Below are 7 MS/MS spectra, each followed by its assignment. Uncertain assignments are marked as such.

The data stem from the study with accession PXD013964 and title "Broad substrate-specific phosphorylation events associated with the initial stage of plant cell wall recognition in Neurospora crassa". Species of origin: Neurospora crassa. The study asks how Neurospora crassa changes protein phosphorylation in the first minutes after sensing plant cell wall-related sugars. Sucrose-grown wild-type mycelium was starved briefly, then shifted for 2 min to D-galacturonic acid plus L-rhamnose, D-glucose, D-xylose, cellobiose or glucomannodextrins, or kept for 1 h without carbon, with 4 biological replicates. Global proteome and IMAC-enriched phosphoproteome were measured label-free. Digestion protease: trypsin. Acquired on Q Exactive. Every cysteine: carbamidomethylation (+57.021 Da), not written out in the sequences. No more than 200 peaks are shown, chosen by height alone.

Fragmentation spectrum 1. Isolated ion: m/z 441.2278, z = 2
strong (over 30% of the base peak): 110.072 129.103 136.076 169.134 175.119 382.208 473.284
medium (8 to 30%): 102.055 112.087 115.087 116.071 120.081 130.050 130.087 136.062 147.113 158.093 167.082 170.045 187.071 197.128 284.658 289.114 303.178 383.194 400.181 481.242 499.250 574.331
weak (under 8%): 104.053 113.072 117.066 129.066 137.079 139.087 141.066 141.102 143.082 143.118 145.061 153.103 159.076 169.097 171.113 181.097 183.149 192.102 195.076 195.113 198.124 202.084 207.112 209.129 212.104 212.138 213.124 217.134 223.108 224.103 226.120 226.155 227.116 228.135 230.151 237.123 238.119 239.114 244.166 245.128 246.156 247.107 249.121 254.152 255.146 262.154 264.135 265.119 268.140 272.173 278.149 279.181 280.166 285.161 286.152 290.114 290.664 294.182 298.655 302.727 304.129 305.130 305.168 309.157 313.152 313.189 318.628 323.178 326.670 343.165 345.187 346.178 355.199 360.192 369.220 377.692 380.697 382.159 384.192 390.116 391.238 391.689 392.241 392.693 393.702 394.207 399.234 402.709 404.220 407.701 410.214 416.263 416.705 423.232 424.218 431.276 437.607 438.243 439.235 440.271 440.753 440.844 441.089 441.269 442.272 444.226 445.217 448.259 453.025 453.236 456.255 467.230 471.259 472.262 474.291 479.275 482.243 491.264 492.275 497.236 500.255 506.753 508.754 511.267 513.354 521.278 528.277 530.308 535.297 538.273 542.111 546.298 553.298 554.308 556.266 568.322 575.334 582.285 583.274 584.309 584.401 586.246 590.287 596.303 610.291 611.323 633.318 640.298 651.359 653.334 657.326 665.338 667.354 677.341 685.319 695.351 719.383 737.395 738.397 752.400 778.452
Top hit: GSYTGIGAR
Conf.: 99%
Runners-up: none close
Assignments: 136.076 is imm. Y | 473.284 is y5 | 175.119 is y1 | 574.331 is y6 | 303.178 is y3 | 158.093 is y1-NH3 | 112.087 is imm. R-NH3 | 416.263 is y4 | 286.152 is y3-NH3 | 575.334 is y6 isotope | 137.079 is imm. Y isotope | 117.066 is a2 | 474.291 is y5 isotope | 737.395 is y7 | 145.061 is b2 | 719.383 is y7-H2O | 246.156 is y2 | 456.255 is y5-NH3 | 228.135 is int(GIG) | 360.192 is y7-H2O++ | 738.397 is y7 isotope | 399.234 is y4-NH3

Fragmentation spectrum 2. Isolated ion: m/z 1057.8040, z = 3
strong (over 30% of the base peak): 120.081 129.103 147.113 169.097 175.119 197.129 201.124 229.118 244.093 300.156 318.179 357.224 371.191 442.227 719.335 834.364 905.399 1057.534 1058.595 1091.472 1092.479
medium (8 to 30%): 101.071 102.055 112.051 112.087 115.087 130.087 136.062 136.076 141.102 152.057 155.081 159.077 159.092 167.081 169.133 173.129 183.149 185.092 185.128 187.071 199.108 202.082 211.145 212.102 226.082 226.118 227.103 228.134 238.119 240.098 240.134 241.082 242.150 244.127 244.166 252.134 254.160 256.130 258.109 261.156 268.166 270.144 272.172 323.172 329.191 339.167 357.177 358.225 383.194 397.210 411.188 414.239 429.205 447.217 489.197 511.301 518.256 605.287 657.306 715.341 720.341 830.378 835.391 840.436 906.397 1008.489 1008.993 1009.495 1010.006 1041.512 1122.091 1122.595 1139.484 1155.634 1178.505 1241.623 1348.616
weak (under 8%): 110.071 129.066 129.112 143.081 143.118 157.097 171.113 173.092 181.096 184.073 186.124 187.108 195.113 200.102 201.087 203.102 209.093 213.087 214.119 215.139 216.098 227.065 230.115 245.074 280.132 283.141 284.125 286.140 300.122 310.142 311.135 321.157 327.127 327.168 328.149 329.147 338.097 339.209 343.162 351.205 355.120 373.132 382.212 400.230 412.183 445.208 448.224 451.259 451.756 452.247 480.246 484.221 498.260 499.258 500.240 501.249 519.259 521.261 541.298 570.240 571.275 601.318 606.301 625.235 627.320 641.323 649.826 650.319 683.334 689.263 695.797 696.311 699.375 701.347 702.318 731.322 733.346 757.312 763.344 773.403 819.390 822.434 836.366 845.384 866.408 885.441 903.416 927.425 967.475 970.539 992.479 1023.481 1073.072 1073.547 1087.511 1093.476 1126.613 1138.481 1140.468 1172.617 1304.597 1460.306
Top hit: SLRPGPS(ph)YSNLSGVENENVWADNSAEGNK
Conf.: 70%
Runners-up: SLRPGPSYS(ph)NLSGVENENVWADNSAEGNK (30%)
Assignments (best match): 357.224 is b3 | 1091.472 is y10 | 129.103 is y1-H2O | 905.399 is y9 | 318.179 is y3 | 147.113 is y1 | 719.335 is y7 | 201.124 is b2 | 1092.479 is y10 isotope | 834.364 is y8 | 906.397 is y9 isotope | 252.134 is int(PGP) | 173.129 is a2 | 447.217 is y4 | 518.256 is y5 | 159.092 is imm. W | 136.076 is imm. Y | 429.205 is y4-H2O | 112.087 is imm. R-NH3 | 102.055 is imm. E | 258.109 is int(AEG) | 605.287 is y6 | 240.098 is int(AEG-H2O) | 130.087 is y1-NH3 | 244.127 is y2-NH3 | 1041.512 is b10-H3PO4 | 1139.484 is b10 | 720.341 is y7 isotope | 840.436 is b8-H3PO4 | 261.156 is y2 | 358.225 is b3 isotope | 1241.623 is b12-H3PO4 | 511.301 is b5 | 702.318 is y7-NH3 | 699.375 is b14-H3PO4++ | 1304.597 is y12 | 500.240 is y5-H2O | 649.826 is b13-H3PO4++ | 1093.476 is y10 2nd isotope | 448.224 is y4 isotope | 519.259 is y5 isotope | 129.112 is imm. R | 885.441 is b17-H3PO4++ | 339.209 is b3-H2O | 570.240 is b10++ | 521.261 is b10-H3PO4++ | 343.162 is int(VEN) | 286.140 is int(GVE)

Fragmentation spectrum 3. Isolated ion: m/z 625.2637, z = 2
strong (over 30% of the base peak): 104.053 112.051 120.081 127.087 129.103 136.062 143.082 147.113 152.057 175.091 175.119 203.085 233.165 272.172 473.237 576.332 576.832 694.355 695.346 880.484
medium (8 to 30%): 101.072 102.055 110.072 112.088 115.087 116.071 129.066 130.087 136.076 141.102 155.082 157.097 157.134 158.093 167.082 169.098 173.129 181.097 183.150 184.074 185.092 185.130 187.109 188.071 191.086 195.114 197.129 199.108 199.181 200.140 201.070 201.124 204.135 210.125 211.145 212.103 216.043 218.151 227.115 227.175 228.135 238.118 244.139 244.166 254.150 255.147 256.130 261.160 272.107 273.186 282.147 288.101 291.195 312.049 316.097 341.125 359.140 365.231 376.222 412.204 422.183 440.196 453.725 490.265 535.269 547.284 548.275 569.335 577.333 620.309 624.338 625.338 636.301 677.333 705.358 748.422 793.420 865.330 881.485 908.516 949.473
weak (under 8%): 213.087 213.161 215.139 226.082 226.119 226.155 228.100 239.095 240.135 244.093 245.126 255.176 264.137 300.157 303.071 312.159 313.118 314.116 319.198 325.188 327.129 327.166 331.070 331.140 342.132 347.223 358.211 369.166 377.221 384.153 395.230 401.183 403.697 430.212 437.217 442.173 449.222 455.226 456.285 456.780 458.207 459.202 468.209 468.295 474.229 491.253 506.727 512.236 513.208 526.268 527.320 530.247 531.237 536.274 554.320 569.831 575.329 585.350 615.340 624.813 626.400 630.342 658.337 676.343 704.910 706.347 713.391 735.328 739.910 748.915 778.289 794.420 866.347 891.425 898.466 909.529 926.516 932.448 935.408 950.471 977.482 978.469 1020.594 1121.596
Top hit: AMS(ph)SVFGNGTAK
Conf.: 75%
Runners-up: AMSS(ph)VFGNGTAK (15%)
Assignments (best match): 120.081 is imm. F | 129.103 is y1-H2O | 694.355 is y7 | 175.091 is a2 | 473.237 is y5-NH3 | 147.113 is y1 | 104.053 is imm. M | 203.085 is b2 | 547.284 is y6 | 130.087 is y1-NH3 | 376.222 is y4 | 272.107 is b3-H3PO4 | 218.151 is y2 | 201.124 is y2-NH3 | 793.420 is y8 | 949.473 is y10-H3PO4 | 359.140 is b4-H3PO4 | 200.140 is y2-H2O | 490.265 is y5 | 677.333 is y7-NH3 | 319.198 is y3 | 794.420 is y8 isotope | 358.211 is y4-H2O | 950.471 is y10-H3PO4 isotope | 676.343 is y7-H2O | 458.207 is b5-H3PO4

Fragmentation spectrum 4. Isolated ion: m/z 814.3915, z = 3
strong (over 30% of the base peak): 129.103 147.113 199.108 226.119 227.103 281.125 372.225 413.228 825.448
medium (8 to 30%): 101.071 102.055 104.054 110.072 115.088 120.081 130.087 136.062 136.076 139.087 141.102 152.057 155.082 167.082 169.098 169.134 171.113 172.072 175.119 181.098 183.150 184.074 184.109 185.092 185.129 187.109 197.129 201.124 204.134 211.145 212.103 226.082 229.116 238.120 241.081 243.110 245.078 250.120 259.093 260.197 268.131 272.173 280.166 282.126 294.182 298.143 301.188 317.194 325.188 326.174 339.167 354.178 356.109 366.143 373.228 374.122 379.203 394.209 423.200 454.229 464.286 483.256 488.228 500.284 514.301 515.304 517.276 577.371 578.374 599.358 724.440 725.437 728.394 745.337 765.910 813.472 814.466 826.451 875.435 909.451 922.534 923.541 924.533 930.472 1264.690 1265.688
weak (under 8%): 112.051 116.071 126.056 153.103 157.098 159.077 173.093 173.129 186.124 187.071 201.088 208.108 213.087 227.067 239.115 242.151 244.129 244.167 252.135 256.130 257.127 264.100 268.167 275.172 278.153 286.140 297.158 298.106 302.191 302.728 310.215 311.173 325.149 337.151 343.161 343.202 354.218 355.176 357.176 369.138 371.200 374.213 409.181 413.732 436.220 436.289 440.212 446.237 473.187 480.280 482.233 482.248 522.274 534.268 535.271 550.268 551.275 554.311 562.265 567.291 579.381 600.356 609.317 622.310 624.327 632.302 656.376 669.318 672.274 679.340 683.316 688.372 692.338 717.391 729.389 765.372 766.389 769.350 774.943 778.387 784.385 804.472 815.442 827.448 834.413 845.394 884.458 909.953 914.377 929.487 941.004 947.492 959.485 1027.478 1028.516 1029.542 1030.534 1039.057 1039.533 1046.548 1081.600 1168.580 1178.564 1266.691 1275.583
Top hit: NGAPNIS(ph)PTLVEEDVPEVQPAGK
Conf.: 80%
Runners-up: NGAPNISPT(ph)LVEEDVPEVQPAGK (20%)
Assignments (best match): 372.225 is y4 | 825.448 is y8 | 129.103 is y1-H2O | 413.228 is y8++ | 147.113 is y1 | 226.119 is int(GAP) | 826.451 is y8 isotope | 102.055 is imm. E | 204.134 is y2 | 454.229 is int(PEVQ) | 483.256 is y5-NH3 | 356.109 is int(EED-H2O) | 243.110 is b3 | 326.174 is int(VPE) | 172.072 is b2 | 599.358 is y6 | 101.071 is imm. Q | 130.087 is y1-NH3 | 325.188 is int(PNI) | 373.228 is y4 isotope | 354.178 is int(QPAG) | 339.167 is int(EVQ-H2O) | 374.122 is int(EED) | 500.284 is y5 | 187.109 is y2-NH3 | 226.082 is b3-NH3 | 728.394 is y7 | 413.732 is y8++ isotope | 567.291 is b6 | 297.158 is int(QPA) | 357.176 is int(EVQ) | 275.172 is y3 | 550.268 is b6-NH3 | 186.124 is y2-H2O | 947.492 is b10-H3PO4 | 914.377 is b9-H2O | 827.448 is y8 2nd isotope | 551.275 is b6-NH3 isotope | 1168.580 is y11 | 600.356 is y6 isotope | 834.413 is b9-H3PO4 | 473.187 is int(VEED)

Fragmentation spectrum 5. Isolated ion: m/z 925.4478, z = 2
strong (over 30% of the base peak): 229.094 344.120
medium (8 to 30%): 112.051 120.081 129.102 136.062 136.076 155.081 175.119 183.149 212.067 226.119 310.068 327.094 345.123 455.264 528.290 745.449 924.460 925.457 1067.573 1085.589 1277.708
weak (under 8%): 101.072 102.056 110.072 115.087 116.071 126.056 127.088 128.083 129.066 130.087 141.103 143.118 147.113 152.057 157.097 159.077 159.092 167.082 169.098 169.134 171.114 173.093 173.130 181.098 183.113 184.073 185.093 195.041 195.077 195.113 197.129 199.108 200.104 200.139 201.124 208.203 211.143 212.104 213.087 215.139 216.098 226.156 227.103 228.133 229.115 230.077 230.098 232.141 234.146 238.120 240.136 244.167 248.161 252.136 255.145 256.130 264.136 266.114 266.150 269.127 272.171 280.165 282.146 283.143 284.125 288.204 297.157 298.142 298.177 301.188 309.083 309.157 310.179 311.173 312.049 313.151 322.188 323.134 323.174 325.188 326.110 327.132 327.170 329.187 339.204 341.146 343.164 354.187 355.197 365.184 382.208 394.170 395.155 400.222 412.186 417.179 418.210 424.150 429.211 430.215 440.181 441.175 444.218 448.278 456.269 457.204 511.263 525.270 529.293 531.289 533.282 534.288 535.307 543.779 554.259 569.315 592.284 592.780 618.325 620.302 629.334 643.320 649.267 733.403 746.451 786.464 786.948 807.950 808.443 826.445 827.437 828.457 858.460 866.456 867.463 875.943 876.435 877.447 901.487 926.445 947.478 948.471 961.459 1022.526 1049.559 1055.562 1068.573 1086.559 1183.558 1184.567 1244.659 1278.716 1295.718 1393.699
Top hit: NNDIPIPSSS(ph)PLSSITK
Conf.: 60%
Runners-up: NNDIPIPS(ph)SSPLSSITK (20%); NNDIPIPSS(ph)SPLSSITK (15%)
Assignments (best match): 344.120 is b3 | 229.094 is b2 | 129.102 is y1-H2O | 327.094 is b3-NH3 | 212.067 is b2-NH3 | 925.457 is parent++ | 745.449 is y7 | 1085.589 is y11-H3PO4 | 345.123 is b3 isotope | 147.113 is y1 | 429.211 is a4 | 592.284 is y11++ | 1183.558 is y11 | 554.259 is b5 | 457.204 is b4 | 1295.718 is y13-H3PO4 | 535.307 is y5 | 326.110 is b3-H2O | 248.161 is y2 | 130.087 is y1-NH3 | 746.451 is y7 isotope | 1393.699 is y13 | 280.165 is int(IPS-H2O) | 1184.567 is y11 isotope | 592.780 is y11++ isotope | 440.181 is b4-NH3 | 230.098 is b2 isotope | 298.177 is int(IPS) | 448.278 is y4 | 343.164 is int(NDI) | 430.215 is a4 isotope

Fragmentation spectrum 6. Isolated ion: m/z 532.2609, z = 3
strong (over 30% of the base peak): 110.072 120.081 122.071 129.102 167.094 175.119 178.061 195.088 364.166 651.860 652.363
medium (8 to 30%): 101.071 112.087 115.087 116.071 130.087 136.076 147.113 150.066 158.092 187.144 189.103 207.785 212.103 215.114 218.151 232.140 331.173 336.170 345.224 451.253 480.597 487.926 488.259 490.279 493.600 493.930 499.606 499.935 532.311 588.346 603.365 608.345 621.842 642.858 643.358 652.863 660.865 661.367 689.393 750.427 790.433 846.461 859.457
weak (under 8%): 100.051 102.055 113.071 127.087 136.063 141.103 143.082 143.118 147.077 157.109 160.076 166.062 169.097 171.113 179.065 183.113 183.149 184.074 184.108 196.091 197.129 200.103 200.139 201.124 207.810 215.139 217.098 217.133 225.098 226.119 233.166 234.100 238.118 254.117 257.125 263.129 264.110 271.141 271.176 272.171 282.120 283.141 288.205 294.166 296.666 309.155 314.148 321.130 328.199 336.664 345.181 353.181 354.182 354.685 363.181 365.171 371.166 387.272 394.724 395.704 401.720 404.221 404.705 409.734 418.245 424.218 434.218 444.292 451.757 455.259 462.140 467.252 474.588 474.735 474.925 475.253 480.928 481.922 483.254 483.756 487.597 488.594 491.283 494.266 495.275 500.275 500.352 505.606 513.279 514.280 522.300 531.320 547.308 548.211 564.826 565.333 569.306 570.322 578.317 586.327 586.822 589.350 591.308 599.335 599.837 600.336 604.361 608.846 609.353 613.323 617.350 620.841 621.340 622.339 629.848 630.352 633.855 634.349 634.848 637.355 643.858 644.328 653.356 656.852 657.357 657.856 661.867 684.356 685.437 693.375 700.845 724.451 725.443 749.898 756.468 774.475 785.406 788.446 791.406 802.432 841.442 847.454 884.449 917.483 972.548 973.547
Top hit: GHSSRLS(ph)TTGSVLGR
Conf.: 70%
Runners-up: GHSS(ph)RLSTTGSVLGR (25%)
Assignments (best match): 651.860 is y13-H3PO4++ | 195.088 is b2 | 167.094 is a2 | 652.363 is y13-H3PO4++ isotope | 175.119 is y1 | 110.072 is imm. H | 588.346 is y6 | 345.224 is y3 | 652.863 is y13-H3PO4++ 2nd isotope | 608.345 is y12-H3PO4++ | 158.092 is y1-NH3 | 112.087 is imm. R-NH3 | 689.393 is y7 | 232.140 is y2 | 499.606 is parent-H3PO4+++ | 331.173 is int(SSR) | 859.457 is y9-H3PO4 | 790.433 is y8 | 215.114 is y2-NH3 | 354.182 is b7-H3PO4++ | 972.548 is y10-H3PO4 | 608.846 is y12-H3PO4++ isotope | 328.199 is y3-NH3 | 444.292 is y4 | 589.350 is y6 isotope | 143.118 is int(LG-CO) | 282.120 is b3 | 157.109 is y1-H2O | 264.110 is b3-H2O | 973.547 is y10-H3PO4 isotope | 196.091 is b2 isotope | 171.113 is int(LG) | 225.098 is int(HS) | 263.129 is b5++ | 700.845 is y13++ | 609.353 is y12-H3PO4++ 2nd isotope | 354.685 is b7-H3PO4++ isotope | 565.333 is y11-H3PO4++ isotope | 564.826 is y11-H3PO4++ | 404.705 is b8-H3PO4++

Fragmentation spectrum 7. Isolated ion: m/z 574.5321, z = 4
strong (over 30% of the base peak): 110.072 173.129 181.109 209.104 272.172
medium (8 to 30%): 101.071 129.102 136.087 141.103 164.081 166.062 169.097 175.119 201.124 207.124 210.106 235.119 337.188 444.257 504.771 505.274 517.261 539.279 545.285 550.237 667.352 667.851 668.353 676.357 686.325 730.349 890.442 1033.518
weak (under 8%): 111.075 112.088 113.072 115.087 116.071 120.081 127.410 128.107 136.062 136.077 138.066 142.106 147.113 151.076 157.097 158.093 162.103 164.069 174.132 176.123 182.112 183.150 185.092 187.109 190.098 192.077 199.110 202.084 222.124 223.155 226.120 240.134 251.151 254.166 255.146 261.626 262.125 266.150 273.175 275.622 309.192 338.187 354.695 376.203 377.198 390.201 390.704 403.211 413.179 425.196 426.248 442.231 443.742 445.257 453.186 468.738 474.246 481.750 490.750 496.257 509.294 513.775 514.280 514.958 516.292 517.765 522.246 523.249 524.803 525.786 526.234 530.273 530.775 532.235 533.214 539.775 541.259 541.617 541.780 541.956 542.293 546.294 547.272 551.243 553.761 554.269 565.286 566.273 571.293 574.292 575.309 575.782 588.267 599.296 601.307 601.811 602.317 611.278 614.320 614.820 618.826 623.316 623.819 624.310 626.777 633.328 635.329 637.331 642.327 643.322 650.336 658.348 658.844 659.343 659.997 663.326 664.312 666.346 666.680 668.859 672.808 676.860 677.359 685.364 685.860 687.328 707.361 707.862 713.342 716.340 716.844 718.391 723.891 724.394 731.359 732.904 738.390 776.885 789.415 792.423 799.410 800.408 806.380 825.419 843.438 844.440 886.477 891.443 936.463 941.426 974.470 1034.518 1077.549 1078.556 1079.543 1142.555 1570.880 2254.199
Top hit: LSM(ox)LKESPASEEPTT(ph)AVRPR
Conf.: 40%
Runners-up: LSM(ox)LKES(ph)PASEEPTTAVRPR (20%); LSM(ox)LKESPAS(ph)EEPTTAVRPR (15%); LSM(ox)LKESPASEEPT(ph)TAVRPR (10%)
Assignments (best match): 173.129 is a2 | 272.172 is y2 | 175.119 is y1 | 201.124 is b2 | 390.201 is y6++ | 174.132 is a2 isotope | 273.175 is y2 isotope | 158.093 is y1-NH3 | 390.704 is y6++ isotope | 403.211 is b7++ | 112.088 is imm. R-NH3 | 176.123 is y1 isotope | 255.146 is y2-NH3